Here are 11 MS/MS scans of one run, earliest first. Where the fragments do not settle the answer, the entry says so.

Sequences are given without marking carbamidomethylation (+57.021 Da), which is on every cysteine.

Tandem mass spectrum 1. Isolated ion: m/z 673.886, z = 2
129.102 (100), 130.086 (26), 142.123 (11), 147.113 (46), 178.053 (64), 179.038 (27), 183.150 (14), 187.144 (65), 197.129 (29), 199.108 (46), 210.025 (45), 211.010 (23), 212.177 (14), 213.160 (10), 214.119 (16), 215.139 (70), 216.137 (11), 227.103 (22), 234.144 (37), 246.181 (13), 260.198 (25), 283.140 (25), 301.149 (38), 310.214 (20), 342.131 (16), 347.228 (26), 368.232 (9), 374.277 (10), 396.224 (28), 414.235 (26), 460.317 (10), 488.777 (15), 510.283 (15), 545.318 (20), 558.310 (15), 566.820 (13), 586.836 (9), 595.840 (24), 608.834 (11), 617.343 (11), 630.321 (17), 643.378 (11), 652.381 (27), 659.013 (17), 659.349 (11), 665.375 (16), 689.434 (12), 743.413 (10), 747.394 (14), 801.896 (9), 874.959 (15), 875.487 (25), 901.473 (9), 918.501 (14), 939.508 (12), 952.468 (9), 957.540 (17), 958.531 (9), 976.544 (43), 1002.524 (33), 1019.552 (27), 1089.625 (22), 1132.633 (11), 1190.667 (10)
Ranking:
* ITITNDKGR(cit)LSK (prob. 90%)
Formula: C57H103N17O20
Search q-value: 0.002
Neutral mass: 1345.757 Da
Order not fixed by the main ion series: N5-D6, K7-R9
Fragment assignments: [(129.102, "y1-H2O+"), (130.086, "y1-NH3+"), (147.113, "y1+"), (187.144, "a2+"), (197.129, "b2-H2O+"), (215.139, "b2+"), (216.137, "y2-H2O+"), (234.144, "y2+"), (301.149, "int(DKG)"), (310.214, "b3-H2O+"), (347.228, "y3+"), (558.310, "y10-NH3++"), (566.820, "y10++"), (608.834, "y11-NH3++"), (617.343, "y11++"), (665.375, "precursor-NH3++"), (689.434, "y6+"), (901.473, "y8-NH3+"), (918.501, "y8+"), (1002.524, "y9-NH3+"), (1019.552, "y9+"), (1132.633, "y10+")]

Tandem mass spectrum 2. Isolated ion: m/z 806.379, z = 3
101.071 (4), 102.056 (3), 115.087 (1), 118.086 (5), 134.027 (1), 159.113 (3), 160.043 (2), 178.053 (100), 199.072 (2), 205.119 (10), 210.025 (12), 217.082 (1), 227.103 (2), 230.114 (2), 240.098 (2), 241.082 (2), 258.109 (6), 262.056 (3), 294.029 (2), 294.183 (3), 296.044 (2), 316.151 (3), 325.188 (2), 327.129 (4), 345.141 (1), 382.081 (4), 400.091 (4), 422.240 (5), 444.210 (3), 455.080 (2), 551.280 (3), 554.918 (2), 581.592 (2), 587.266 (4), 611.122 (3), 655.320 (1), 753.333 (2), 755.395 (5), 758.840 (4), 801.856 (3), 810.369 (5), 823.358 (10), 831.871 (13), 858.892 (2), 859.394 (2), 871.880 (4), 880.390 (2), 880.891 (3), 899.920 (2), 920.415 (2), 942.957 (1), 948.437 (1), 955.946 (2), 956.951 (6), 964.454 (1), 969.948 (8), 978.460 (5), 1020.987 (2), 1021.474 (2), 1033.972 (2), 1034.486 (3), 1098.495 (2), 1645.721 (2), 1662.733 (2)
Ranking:
* R(cit)GEAGDKSERPEGYEPPVQESV (prob. 35%)
* other (prob. 65%)
Neutral mass: 2416.115 Da
Fragment assignments: [(101.071, "imm. Q"), (102.056, "imm. E"), (118.086, "y1+"), (205.119, "y2+"), (240.098, "int(GEA-H2O)"), (258.109, "int(GEA)"), (294.183, "int(PPV)"), (316.151, "y3-H2O+"), (325.188, "int(PVQ)"), (327.129, "b3-NH3+"), (345.141, "int(QES)"), (422.240, "int(PPVQ)"), (444.210, "y4-H2O+"), (551.280, "int(PPVQE)"), (755.395, "y7+"), (758.840, "b14-NH3++"), (823.358, "b15-NH3++"), (831.871, "b15++"), (871.880, "b16-NH3++"), (920.415, "b17-NH3++"), (964.454, "y17-H2O++"), (969.948, "b18-NH3++"), (978.460, "b18++"), (1033.972, "b19-NH3++"), (1098.495, "b20-NH3++"), (1645.721, "b15-NH3+"), (1662.733, "b15+")]

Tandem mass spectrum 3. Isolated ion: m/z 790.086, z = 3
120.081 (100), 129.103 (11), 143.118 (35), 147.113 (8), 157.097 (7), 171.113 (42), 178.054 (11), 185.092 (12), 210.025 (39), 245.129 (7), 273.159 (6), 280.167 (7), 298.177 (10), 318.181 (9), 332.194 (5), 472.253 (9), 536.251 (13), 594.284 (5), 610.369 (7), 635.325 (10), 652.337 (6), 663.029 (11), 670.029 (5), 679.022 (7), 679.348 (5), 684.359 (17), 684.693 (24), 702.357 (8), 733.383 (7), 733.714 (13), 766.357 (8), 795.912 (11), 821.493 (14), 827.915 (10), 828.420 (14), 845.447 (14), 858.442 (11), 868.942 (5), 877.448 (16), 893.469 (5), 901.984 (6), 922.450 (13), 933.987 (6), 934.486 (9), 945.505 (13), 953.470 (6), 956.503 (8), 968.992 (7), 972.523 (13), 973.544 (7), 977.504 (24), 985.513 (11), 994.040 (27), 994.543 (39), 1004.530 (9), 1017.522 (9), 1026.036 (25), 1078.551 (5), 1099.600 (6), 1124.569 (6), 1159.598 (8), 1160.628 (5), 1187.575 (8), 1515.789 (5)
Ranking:
* AVFPSIVGR(cit)PRHQGVMVGM(ox)GQK (prob. 50%)
* AVFPSIVGRPR(cit)HQGVMVGM(ox)GQK (prob. 40%)
* other (prob. 10%)
Positional isomers that this scan does not fully resolve.
Neutral mass: 2367.236 Da
Fragment assignments (top candidate): [(120.081, "imm. F"), (129.103, "y1-H2O+"), (143.118, "a2+"), (147.113, "y1+"), (157.097, "int(VG)"), (171.113, "b2+"), (185.092, "int(PS)"), (245.129, "int(FP)"), (280.167, "int(PSI-H2O)"), (298.177, "int(PSI)"), (318.181, "b3+"), (332.194, "y3+"), (472.253, "y5-CH4SO+"), (536.251, "y5+"), (594.284, "y11++"), (635.325, "y6+"), (684.359, "y19+++"), (684.693, "y19+++ isotope"), (702.357, "y7-CH4SO+"), (733.383, "y20+++"), (733.714, "y20+++ isotope"), (766.357, "y7+"), (795.912, "y15-CH4SO++"), (827.915, "y15++"), (828.420, "y15++ isotope"), (845.447, "y16-CH4SO++"), (868.942, "y16-NH3++"), (877.448, "y16++"), (922.450, "y9+"), (933.987, "y17++"), (934.486, "y17++ isotope"), (945.505, "b18++"), (968.992, "y18-NH3++"), (977.504, "y18++"), (994.040, "y19-CH4SO++"), (994.543, "y19-CH4SO++ isotope"), (1017.522, "y19-NH3++"), (1026.036, "y19++"), (1187.575, "y11+")]

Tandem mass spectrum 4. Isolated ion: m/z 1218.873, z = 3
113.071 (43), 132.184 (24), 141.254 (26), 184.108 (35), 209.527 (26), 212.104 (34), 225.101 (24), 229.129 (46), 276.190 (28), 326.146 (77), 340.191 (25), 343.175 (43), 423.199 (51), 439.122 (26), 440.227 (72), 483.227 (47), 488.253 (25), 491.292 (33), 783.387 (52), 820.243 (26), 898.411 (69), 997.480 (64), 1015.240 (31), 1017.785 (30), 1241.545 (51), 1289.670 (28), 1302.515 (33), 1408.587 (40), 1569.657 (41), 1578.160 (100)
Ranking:
* RAN(deam)RPEINVISSEDEQEDDDVEDVDYEKESK picked at isotope +1 (prob. 55%)
* RANRPEIN(deam)VISSEDEQEDDDVEDVDYEKESK picked at isotope +1 (prob. 10%)
* RANRPEINVISSEDEQ(deam)EDDDVEDVDYEKESK picked at isotope +1 (prob. 10%)
* RANRPEINVISSEDEQEDDDVEDVDYEKESK picked at isotope +2 (prob. 5%)
* other (prob. 20%)
A deamidated peptide is hard to tell from a heavier isotope of the unmodified one.
Neutral mass: 3653.597 Da (M+1 peak)
Fragment assignments (top candidate): [(326.146, "b3-NH3+"), (343.175, "b3+"), (440.227, "int(AN(deam)RP)"), (783.387, "y6+"), (898.411, "y7+"), (997.480, "y8+"), (1241.545, "y10+"), (1408.587, "y24++"), (1569.657, "y27-NH3++"), (1578.160, "y27++")]

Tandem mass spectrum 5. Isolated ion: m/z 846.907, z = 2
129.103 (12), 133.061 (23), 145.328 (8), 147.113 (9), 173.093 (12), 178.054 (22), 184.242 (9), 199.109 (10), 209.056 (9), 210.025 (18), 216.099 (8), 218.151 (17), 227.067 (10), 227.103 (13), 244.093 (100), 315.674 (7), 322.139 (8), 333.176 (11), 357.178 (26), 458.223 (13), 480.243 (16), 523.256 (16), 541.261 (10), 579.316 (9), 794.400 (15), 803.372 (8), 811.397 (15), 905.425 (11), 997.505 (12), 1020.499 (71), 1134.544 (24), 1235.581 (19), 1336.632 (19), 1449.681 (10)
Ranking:
* N(deam)QLTTNPENTVFDAK (prob. 85%)
* NQ(deam)LTTNPENTVFDAK (prob. 15%)
Positional isomers that this scan does not fully resolve.
Formula: C72H113N19O28
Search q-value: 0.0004
Neutral mass: 1691.799 Da
Order not fixed by the main ion series: N1-Q2, P7-E8, N9-T10
Fragment assignments (top candidate): [(129.103, "y1-H2O+"), (147.113, "y1+"), (199.109, "int(PE-CO)"), (216.099, "a2+"), (218.151, "y2+"), (227.067, "b2-NH3+"), (227.103, "int(PE)"), (244.093, "b2+"), (333.176, "y3+"), (357.178, "b3+"), (458.223, "b4+"), (480.243, "y4+"), (541.261, "b5-H2O+"), (579.316, "y5+"), (794.400, "y7+"), (905.425, "y8-H2O+"), (1020.499, "y9+"), (1134.544, "y10+"), (1235.581, "y11+"), (1336.632, "y12+")]

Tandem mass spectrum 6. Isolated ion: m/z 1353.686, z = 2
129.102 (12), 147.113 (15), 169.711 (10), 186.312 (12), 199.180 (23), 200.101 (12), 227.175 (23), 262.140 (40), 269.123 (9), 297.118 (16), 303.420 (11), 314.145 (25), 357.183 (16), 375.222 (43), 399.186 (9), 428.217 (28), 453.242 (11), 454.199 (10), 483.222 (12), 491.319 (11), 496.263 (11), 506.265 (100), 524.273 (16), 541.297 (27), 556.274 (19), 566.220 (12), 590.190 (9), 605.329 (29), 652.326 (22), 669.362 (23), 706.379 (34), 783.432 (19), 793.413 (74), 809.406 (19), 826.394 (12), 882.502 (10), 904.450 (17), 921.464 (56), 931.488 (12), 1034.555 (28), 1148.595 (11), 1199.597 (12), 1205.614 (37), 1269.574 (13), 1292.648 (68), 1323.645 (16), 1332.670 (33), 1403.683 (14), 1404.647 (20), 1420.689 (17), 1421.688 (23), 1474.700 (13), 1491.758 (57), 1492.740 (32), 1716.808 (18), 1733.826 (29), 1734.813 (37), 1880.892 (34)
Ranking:
* ILENAQRFNQAQSGNIQSTVMLDK picked at isotope +1 (prob. 95%)
Formula: C114H189N35O39S
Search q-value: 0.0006
Protein match: Signal transducer and activator of transcription 1-alpha/beta (STAT1, P42224)
Neutral mass: 2705.357 Da (M+1 peak)
Order not fixed by the main ion series: E3-A5, N9-Q10
Fragment assignments: [(129.102, "y1-H2O+"), (147.113, "y1+"), (199.180, "a2+"), (200.101, "int(AQ)"), (227.175, "b2+"), (262.140, "y2+"), (314.145, "int(NAQ)"), (375.222, "y3+"), (453.242, "b4-NH3+"), (506.265, "y4+"), (524.273, "b5-NH3+"), (541.297, "b5+"), (605.329, "y5+"), (652.326, "b6-NH3+"), (669.362, "b6+"), (706.379, "y6+"), (793.413, "y7+"), (904.450, "y8-NH3+"), (921.464, "y8+"), (1034.555, "y9+"), (1148.595, "y10+"), (1205.614, "y11+"), (1292.648, "y12+"), (1403.683, "y13-NH3+"), (1420.689, "y13+"), (1421.688, "y13+ isotope"), (1474.700, "y14-NH3+"), (1491.758, "y14+"), (1716.808, "y16-NH3+"), (1733.826, "y16+"), (1880.892, "y17+")]

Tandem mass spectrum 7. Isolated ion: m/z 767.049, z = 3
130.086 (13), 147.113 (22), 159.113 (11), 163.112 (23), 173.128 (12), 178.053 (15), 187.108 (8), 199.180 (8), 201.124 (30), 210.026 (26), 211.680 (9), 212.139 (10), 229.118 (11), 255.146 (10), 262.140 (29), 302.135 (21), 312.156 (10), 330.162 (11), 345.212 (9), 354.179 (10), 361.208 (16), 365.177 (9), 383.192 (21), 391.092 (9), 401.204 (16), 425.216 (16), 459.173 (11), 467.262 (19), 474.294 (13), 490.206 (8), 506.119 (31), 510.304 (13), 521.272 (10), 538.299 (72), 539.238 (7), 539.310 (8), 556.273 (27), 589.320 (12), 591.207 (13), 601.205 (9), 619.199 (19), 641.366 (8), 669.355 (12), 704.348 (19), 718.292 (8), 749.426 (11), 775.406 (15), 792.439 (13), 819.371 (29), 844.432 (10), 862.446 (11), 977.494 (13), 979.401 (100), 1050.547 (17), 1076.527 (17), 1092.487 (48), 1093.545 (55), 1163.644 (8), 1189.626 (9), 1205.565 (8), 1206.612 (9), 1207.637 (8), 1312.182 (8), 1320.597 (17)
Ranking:
* APAGQ(deam)LPRSVDIICDDDLVDK picked at isotope +1 (prob. 70%)
* APAGQLPRSVDIICDDDLVDK picked at isotope +2 (prob. 20%)
A deamidated peptide is hard to tell from a heavier isotope of the unmodified one.
Neutral mass: 2298.125 Da (M+1 peak)
Fragment assignments (top candidate): [(130.086, "y1-NH3+"), (147.113, "y1+"), (159.113, "int(SV-CO)"), (187.108, "int(SV)"), (201.124, "int(DI-CO)"), (212.139, "a3+"), (229.118, "int(DI)"), (262.140, "y2+"), (302.135, "int(SVD)"), (361.208, "y3+"), (391.092, "int(CDD)"), (459.173, "int(DDDL)"), (474.294, "y4+"), (490.206, "y8++"), (506.119, "int(CDDD)"), (521.272, "b6-H2O+"), (589.320, "y5+"), (704.348, "y6+"), (775.406, "b8-NH3+"), (792.439, "b8+"), (819.371, "y7+"), (862.446, "b9-NH3+"), (979.401, "y8+"), (1076.527, "b20++"), (1092.487, "y9+"), (1189.626, "b12-NH3+"), (1205.565, "y10+"), (1320.597, "y11+")]

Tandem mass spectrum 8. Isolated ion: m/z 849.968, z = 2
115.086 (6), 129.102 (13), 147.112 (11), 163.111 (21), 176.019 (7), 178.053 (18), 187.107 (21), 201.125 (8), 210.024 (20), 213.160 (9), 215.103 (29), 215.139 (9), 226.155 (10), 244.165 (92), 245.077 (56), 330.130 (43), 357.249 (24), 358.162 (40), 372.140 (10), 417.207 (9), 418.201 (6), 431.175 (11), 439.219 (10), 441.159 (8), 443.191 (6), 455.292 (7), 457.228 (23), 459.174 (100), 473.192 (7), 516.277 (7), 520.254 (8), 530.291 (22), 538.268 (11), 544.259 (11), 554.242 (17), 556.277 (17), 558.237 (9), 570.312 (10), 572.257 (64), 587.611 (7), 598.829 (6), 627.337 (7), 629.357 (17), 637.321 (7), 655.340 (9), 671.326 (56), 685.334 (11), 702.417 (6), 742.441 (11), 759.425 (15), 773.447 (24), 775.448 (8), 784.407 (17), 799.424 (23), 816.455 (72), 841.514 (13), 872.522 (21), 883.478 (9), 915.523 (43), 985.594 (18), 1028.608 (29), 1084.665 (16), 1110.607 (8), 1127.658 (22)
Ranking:
* DVDEIVLVGGSTR(cit)IPK (prob. 90%)
Formula: C74H127N19O26
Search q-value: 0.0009
Neutral mass: 1697.921 Da
Order not fixed by the main ion series: D1-V2, S11-R13
Fragment assignments: [(129.102, "y1-H2O+"), (147.112, "y1+"), (187.107, "a2+"), (213.160, "int(IV)"), (215.103, "b2+"), (226.155, "y2-H2O+"), (244.165, "y2+"), (245.077, "int(DE)"), (330.130, "b3+"), (357.249, "y3+"), (358.162, "int(DEI)"), (431.175, "a4+"), (441.159, "b4-H2O+"), (457.228, "int(VDEI)"), (459.174, "b4+"), (544.259, "a5+"), (554.242, "b5-H2O+"), (572.257, "b5+"), (671.326, "b6+"), (702.417, "y6+"), (759.425, "y7+"), (784.407, "b7+"), (799.424, "y8-NH3+"), (816.455, "y8+"), (883.478, "b8+"), (915.523, "y9+"), (1028.608, "y10+")]

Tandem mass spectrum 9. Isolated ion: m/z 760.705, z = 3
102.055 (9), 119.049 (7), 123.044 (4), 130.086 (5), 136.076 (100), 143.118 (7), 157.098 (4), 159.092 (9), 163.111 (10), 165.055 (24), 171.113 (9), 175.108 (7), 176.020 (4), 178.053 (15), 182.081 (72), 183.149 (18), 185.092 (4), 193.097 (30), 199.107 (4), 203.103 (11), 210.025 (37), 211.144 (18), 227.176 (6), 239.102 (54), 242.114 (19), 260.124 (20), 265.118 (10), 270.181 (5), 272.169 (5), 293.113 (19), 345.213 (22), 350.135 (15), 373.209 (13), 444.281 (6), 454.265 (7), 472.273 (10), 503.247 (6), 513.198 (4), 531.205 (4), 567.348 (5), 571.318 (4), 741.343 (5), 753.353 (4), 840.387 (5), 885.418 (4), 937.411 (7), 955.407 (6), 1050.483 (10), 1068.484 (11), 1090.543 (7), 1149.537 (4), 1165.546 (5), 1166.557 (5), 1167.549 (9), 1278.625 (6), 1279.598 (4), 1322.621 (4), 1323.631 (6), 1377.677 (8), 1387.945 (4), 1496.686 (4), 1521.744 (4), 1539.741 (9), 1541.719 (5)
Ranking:
* TTGIVLDSGDGVSHTVPIYEGY (prob. 90%)
Formula: C101H154N24O36
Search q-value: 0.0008
Neutral mass: 2279.093 Da
Order not fixed by the main ion series: L6-V12, S13-V16, P17-I18, Y19-E20
Fragment assignments: [(102.055, "imm. E"), (136.076, "imm. Y"), (143.118, "int(GI-CO)"), (157.098, "int(GV)"), (171.113, "int(GI)"), (175.108, "a2+"), (182.081, "y1+"), (183.149, "int(PI-CO)"), (185.092, "b2-H2O+"), (203.103, "b2+"), (211.144, "int(PI)"), (239.102, "y2+"), (242.114, "b3-H2O+"), (260.124, "b3+"), (265.118, "int(YE-CO)"), (270.181, "int(GIV)"), (293.113, "int(YE)"), (345.213, "a4+"), (350.135, "y3-H2O+"), (373.209, "b4+"), (444.281, "a5+"), (454.265, "b5-H2O+"), (472.273, "b5+"), (503.247, "int(PIYE)"), (513.198, "y4-H2O+"), (531.205, "y4+"), (567.348, "b6-H2O+"), (741.343, "y6+"), (1165.546, "y10+"), (1166.557, "y10+ isotope"), (1521.744, "b16-H2O+"), (1539.741, "b16+")]

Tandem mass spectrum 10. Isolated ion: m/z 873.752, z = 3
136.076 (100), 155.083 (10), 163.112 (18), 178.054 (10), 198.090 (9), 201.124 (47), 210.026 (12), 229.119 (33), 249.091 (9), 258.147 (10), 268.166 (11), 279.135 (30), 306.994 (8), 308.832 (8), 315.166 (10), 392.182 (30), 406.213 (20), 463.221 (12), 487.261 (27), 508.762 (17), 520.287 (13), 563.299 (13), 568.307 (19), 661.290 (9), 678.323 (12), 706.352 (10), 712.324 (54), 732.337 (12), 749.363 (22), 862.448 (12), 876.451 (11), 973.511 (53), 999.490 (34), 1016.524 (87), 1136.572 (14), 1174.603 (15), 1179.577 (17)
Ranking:
* DLYANTVLSGGTTM(ox)YPGIADR(cit)MQK (prob. 40%)
* other (prob. 60%)
Neutral mass: 2618.234 Da
Fragment assignments: [(136.076, "imm. Y"), (155.083, "int(PG)"), (201.124, "a2+"), (229.119, "b2+"), (249.091, "int(TM(ox))"), (258.147, "y2-NH3+"), (268.166, "int(PGI)"), (315.166, "int(NTV)"), (392.182, "b3+"), (406.213, "y3+"), (463.221, "b4+"), (508.762, "y9++"), (563.299, "y4+"), (661.290, "b6-NH3+"), (678.323, "y5+"), (732.337, "y6-NH3+"), (749.363, "y6+"), (862.448, "y7+"), (999.490, "y9-NH3+"), (1016.524, "y9+"), (1179.577, "y10+")]

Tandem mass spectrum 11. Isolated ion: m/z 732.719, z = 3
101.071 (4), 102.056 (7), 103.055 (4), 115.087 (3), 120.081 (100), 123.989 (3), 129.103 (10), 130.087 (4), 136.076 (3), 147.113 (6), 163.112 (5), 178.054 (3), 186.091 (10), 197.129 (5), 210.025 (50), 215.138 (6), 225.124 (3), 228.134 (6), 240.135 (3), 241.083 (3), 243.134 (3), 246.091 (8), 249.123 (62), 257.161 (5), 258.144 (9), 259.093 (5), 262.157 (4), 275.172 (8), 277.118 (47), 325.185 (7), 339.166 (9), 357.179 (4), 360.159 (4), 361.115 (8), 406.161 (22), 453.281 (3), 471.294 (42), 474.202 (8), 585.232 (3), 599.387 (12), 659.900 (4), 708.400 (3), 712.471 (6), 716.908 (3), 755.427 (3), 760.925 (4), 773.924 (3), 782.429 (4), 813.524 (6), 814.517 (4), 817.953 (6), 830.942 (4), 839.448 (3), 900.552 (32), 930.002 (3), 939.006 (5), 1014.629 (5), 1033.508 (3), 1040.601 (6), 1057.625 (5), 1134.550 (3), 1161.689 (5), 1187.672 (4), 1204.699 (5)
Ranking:
* FEELNMDLFR(cit)STLKPVQK (prob. 90%)
Formula: C99H158N24O30S
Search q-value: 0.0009
Neutral mass: 2195.135 Da
Order not fixed by the main ion series: F1-E2, D7-L8, P15-V16
Fragment assignments: [(101.071, "imm. Q"), (102.056, "imm. E"), (120.081, "imm. F"), (129.103, "y1-H2O+"), (130.087, "y1-NH3+"), (147.113, "y1+"), (197.129, "int(PV)"), (215.138, "int(TL)"), (225.124, "int(EL-H2O)"), (228.134, "int(LN)"), (241.083, "int(EE-H2O)"), (243.134, "int(EL)"), (246.091, "int(NM)"), (249.123, "a2+"), (257.161, "y2-H2O+"), (258.144, "y2-NH3+"), (259.093, "int(EE)"), (275.172, "y2+"), (277.118, "b2+"), (325.185, "int(PVQ)"), (339.166, "int(ELN-H2O)"), (357.179, "int(ELN)"), (360.159, "int(MDL)"), (361.115, "int(NMD)"), (406.161, "b3+"), (453.281, "y4-H2O+"), (471.294, "y4+"), (474.202, "int(LNMD)"), (599.387, "y5+"), (708.400, "y12-NH3++"), (712.471, "y6+"), (716.908, "y12++"), (773.924, "y13-NH3++"), (782.429, "y13++"), (813.524, "y7+"), (830.942, "y14-NH3++"), (839.448, "y14++"), (900.552, "y8+"), (1040.601, "y9-NH3+"), (1057.625, "y9+"), (1187.672, "y10-NH3+"), (1204.699, "y10+")]

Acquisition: Digested with trypsin. Acquired on Q Exactive with HCD.